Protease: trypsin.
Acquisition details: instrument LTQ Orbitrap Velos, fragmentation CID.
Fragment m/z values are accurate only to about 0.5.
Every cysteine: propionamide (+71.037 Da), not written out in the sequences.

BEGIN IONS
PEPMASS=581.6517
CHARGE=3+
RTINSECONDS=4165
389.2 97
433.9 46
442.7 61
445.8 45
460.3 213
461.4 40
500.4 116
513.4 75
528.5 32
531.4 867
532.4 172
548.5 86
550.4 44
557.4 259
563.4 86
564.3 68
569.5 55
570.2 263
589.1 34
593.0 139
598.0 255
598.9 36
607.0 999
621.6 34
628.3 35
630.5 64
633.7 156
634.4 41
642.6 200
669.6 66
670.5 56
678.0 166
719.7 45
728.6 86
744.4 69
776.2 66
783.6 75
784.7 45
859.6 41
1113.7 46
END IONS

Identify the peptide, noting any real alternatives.
LRVDADLTDNVAATIR
Probability correct: 99%

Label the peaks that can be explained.
389.2 [y3], 433.9 [b8-H2O++], 460.3 [y4], 461.4 [y4 13C], 500.4 [b9++], 513.4 [y5-H2O], 531.4 [y5], 532.4 [y5 13C], 548.5 [b10-H2O++], 557.4 [b10++], 598.0 [b11-H2O++], 607.0 [b11++], 642.6 [b12++], 678.0 [b13++], 728.6 [b14++ or y14-H2O++], 744.4 [y7], 783.6 [b7], 784.7 [b7 13C], 859.6 [y8], 1113.7 [b10]